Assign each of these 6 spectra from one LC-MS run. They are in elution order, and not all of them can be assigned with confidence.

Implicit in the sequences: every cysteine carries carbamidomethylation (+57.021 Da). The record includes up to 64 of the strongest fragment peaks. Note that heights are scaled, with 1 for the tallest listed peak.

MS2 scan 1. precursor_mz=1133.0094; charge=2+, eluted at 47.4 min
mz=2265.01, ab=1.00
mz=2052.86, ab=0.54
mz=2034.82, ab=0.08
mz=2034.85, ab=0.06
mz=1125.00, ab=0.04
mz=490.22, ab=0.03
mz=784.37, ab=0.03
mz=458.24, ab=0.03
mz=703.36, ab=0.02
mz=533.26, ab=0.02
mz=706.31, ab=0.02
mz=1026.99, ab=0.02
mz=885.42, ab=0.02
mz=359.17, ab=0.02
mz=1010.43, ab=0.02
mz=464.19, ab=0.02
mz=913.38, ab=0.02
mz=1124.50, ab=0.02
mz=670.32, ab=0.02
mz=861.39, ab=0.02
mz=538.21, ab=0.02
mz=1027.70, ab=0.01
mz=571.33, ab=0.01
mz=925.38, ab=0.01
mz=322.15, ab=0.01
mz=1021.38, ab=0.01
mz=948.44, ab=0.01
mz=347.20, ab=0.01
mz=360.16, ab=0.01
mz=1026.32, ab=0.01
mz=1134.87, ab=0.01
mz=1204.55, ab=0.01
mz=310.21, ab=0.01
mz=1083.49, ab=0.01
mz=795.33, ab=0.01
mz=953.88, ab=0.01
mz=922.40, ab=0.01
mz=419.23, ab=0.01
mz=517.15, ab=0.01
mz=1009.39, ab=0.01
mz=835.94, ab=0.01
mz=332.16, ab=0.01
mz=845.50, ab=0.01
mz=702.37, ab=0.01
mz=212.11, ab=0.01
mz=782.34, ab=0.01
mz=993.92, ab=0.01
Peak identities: 310.21 b3, 419.23 y5, 533.26 y6, 670.32 y7, 784.37 y8, 885.42 y9, 993.92 b18-H2O 2+, 1083.49 y20 2+, 1124.50 parent-NH3 2+, 1125.00 parent-NH3 2+ M+1, 1204.55 y12, 2034.85 y19-H2O, 2052.86 y19, 2265.01 parent
Match: VIPQFMCQGGDFTNHNGTGGK (prob. 90%)
Formula: C96H145N29O31S2 | Precursor error: -2.7 ppm

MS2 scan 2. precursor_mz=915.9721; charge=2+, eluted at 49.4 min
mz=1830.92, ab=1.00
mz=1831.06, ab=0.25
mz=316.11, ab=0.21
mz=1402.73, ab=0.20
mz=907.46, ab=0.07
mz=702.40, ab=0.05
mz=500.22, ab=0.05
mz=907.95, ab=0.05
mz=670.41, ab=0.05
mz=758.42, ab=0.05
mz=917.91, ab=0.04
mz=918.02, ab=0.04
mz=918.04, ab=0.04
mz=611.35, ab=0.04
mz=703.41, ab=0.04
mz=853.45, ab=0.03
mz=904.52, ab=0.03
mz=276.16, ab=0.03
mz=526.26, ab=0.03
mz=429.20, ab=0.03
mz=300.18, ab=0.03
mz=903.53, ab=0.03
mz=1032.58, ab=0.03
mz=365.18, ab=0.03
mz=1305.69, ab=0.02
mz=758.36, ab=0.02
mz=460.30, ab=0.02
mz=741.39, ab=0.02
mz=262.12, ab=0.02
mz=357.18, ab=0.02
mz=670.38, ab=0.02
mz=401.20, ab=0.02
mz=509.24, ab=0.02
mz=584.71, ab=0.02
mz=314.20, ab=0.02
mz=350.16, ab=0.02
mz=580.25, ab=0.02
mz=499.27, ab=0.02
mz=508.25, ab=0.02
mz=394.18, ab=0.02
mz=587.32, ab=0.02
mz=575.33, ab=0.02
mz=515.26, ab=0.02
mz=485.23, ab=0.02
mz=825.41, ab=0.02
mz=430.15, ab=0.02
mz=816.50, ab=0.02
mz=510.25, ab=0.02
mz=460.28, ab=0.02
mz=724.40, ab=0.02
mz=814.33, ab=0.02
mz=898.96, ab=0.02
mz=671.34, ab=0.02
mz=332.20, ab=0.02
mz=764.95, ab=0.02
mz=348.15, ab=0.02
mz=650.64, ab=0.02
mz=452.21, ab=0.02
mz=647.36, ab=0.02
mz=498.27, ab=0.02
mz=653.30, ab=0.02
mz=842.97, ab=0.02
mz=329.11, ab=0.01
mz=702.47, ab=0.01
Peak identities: 316.11 b3, 429.20 b4, 460.28 y4, 500.22 int. PICE, 508.25 b5-H2O, 526.26 b5, 703.41 y6, 758.42 y13 2+, 816.50 y7, 903.53 y8, 907.46 parent-NH3 2+, 1032.58 y9, 1305.69 y11, 1402.73 y12, 1830.92 parent
Match: EGELPICESLKDTIAR (prob. 99%)
Formula: C77H131N21O28S | Precursor error: +5.6 ppm

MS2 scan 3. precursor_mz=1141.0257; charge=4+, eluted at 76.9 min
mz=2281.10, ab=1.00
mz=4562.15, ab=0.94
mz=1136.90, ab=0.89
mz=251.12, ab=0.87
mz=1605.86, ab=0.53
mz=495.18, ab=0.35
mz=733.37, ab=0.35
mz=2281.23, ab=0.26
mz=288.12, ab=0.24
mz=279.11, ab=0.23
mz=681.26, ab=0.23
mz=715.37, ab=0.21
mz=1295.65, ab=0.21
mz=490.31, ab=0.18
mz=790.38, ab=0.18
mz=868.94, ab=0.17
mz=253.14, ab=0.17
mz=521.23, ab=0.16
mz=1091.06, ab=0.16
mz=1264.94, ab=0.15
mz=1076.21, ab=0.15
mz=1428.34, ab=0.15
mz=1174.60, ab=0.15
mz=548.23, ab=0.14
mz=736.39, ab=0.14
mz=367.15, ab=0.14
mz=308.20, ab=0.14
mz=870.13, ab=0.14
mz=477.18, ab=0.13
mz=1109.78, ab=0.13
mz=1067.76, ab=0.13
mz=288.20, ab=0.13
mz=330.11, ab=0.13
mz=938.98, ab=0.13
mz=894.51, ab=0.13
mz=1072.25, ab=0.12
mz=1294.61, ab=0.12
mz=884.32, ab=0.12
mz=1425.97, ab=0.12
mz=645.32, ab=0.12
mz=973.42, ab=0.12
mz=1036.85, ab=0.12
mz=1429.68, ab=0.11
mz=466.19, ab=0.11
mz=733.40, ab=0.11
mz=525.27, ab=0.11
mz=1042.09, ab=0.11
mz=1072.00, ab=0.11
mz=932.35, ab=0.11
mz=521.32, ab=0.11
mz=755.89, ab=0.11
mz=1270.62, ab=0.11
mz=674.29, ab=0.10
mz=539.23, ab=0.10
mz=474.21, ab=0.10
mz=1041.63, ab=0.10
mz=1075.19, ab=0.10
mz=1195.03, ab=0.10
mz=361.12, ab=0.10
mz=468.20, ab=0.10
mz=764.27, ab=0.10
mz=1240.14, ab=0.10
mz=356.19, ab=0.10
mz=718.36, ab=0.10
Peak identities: 251.12 a2, 279.11 b2, 288.12 int. SEA, 361.12 int. ACE, 477.18 b4-H2O, 495.18 b4, 548.23 b5-H2O, 681.26 b6, 894.51 y7, 1036.85 y25 3+, 1240.14 y20 2+, 1270.62 y30 3+, 1295.65 y21-NH3 2+, 1428.34 y35 3+, 1605.86 y13
Match: MFSEADACELWIDEKEQWLNSMEIPEKLEDLEVIQHR (prob. 60%)

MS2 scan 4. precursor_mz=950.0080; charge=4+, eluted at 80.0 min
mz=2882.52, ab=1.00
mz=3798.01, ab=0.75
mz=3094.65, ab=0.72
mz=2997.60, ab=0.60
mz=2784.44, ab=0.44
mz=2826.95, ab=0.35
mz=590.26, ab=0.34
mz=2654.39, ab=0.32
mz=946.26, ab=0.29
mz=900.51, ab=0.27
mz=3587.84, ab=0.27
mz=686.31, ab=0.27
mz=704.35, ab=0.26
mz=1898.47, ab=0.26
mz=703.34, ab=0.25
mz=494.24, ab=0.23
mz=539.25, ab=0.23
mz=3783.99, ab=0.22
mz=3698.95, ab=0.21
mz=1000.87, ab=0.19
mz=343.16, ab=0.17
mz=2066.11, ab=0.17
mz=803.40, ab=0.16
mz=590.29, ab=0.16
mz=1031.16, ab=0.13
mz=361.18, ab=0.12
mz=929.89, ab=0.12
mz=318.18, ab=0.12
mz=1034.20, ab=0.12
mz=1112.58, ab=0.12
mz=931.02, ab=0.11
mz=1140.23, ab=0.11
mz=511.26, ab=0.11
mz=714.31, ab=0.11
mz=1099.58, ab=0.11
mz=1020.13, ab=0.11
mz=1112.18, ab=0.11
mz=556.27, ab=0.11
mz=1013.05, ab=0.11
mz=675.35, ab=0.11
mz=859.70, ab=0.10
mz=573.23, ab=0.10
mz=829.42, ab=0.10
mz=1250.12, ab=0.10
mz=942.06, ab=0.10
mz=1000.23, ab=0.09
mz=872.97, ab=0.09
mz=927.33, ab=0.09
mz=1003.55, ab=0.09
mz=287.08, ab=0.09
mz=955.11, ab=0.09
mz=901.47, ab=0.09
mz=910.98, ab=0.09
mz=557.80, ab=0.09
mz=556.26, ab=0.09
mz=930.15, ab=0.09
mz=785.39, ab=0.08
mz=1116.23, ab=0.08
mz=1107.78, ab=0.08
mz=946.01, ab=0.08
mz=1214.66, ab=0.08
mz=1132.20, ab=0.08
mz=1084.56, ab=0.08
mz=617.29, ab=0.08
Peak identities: 343.16 int. IND, 361.18 int. NFV, 539.25 b5-NH3, 556.27 b5, 557.80 y10 2+, 675.35 a6, 686.31 b6-NH3, 703.34 b6, 785.39 b7-NH3, 872.97 y16 2+, 900.51 y8, 2066.11 y19, 2654.39 y25, 2882.52 y27, 3094.65 y29
Match: VINDNFVIVEGLMSTVHAITATQKTVDGPSGKLWR (prob. 60%)

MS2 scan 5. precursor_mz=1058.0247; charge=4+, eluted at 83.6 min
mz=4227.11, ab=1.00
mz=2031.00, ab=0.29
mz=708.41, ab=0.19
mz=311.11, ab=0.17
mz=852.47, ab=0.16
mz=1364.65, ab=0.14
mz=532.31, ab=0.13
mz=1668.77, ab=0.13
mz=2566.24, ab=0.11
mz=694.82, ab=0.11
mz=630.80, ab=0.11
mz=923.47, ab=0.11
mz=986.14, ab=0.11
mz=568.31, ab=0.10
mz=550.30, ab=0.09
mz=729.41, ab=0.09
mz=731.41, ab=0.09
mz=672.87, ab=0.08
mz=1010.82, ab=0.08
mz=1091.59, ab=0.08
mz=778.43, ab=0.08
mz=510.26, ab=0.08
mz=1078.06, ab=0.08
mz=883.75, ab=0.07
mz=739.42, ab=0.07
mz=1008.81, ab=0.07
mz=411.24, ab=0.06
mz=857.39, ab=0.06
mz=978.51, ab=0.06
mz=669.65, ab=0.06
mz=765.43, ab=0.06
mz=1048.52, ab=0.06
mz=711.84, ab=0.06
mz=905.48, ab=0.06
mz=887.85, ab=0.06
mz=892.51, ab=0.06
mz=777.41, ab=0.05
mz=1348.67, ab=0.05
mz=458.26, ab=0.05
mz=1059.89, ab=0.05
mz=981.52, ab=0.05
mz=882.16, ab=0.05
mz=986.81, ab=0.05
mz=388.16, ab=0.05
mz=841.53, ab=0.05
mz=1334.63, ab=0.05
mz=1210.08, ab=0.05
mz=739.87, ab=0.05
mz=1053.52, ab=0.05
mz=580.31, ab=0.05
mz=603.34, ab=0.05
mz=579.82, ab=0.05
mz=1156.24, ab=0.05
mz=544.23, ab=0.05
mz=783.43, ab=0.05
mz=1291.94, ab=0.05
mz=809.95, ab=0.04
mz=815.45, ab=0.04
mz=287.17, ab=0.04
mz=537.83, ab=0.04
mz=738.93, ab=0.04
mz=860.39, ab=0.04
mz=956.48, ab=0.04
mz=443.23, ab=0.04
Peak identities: 411.24 y3, 672.87 b13-H2O 2+, 694.82 y12 2+, 708.41 y6, 729.41 b14-H2O 2+, 765.43 y7, 777.41 b6, 852.47 y8, 978.51 b9, 981.52 y9, 1008.81 y26 3+, 1053.52 parent-NH3 4+, 1091.59 b10, 2031.00 y17
Match: KYSVWIGGSILASLSTFQQMWISKQEYDESGPSIVHR picked at isotope +1 (prob. 90%)
Formula: C192H291N49O57S

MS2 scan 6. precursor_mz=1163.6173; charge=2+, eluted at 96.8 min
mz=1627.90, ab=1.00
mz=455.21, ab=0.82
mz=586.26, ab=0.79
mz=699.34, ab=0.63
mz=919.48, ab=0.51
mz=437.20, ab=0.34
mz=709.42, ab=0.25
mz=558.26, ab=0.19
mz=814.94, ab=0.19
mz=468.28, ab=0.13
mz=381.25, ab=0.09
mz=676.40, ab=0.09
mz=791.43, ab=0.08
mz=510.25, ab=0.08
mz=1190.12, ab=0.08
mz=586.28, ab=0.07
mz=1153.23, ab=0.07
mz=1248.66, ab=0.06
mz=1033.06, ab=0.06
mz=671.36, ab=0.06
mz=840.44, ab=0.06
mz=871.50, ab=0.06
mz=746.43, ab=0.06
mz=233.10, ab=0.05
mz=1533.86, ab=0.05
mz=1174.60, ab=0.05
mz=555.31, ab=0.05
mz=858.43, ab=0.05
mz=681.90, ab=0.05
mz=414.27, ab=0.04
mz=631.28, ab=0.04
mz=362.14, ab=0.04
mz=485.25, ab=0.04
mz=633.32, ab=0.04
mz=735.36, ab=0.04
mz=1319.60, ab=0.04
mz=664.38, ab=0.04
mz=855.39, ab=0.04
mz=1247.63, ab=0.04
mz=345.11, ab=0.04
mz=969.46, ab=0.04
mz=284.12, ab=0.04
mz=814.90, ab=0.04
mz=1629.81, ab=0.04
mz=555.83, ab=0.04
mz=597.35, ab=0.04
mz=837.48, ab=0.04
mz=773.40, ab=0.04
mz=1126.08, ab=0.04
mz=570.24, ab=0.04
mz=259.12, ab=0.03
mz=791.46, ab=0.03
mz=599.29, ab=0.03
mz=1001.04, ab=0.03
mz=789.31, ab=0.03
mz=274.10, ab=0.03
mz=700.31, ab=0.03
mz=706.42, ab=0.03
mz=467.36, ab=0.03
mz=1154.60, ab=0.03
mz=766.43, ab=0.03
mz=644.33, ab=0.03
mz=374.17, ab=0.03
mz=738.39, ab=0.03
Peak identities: 274.10 int. ADS, 362.14 int. TEM, 437.20 b4-H2O, 455.21 b4, 468.28 int. PGILS, 558.26 a5, 586.26 b5, 676.40 y6, 699.34 b6, 791.43 y7, 919.48 y9, 1001.04 y19 2+, 1154.60 parent-H2O 2+, 1627.90 y16
Match: (-17.03)-QLTEMLPGILSQLGADSLTSLR (prob. 90%)
Formula: C101H172N26O34S | Precursor error: -2.1 ppm

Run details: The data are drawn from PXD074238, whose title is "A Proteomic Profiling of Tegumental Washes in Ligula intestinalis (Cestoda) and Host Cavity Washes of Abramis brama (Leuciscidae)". The study characterises the host–parasite interface between Ligula intestinalis plerocercoids and their fish host, the common bream. Proteomes of tegumental washes from the parasite surface and of body cavity washes from infected and uninfected bream were compared, with each sample run in duplicate. Recorded for this sample: extract: PBS wash with protease inhibitors. Proteins were subjected to digestion with trypsin. Data acquired on timsTOF Pro.